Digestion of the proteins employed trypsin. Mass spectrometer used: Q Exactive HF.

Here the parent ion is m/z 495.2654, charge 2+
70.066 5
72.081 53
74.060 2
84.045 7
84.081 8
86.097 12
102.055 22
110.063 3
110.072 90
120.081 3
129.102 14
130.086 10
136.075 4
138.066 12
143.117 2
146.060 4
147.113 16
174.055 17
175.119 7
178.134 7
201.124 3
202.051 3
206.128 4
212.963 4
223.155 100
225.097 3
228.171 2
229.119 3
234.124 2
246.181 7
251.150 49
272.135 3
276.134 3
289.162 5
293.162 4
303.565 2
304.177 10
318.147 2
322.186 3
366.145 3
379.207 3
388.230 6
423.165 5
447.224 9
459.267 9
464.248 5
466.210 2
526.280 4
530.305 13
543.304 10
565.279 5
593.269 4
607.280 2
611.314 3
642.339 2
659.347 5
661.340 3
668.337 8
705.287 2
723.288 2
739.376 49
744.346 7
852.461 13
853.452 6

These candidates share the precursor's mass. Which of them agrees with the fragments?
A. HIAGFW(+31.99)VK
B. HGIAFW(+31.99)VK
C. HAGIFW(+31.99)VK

A, that is, HIAGFW(+31.99)VK. Count the b and y ions that match: 12 for A, 8 for B and 8 for C.

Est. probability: 90%
Ion assignments: 72.081 imm. V, 84.081 imm. K-NH3, 86.097 imm. L/I, 110.072 imm. H, 120.081 imm. F, 129.102 y1-H2O, 130.086 y1-NH3, 147.113 y1, 223.155 a2, 228.171 y2-H2O, 246.181 y2, 251.150 b2, 276.134 internal-AGF, 304.177 b3-H2O, 318.147 internal-W(+31.99)V, 322.186 b3, 366.145 internal-FW(+31.99), 379.207 b4, 423.165 internal-GFW(+31.99), 447.224 y3-NH3, 464.248 y3, 526.280 b5, 611.314 y4, 668.337 y5, 739.376 y6, 744.346 b6, 852.461 y7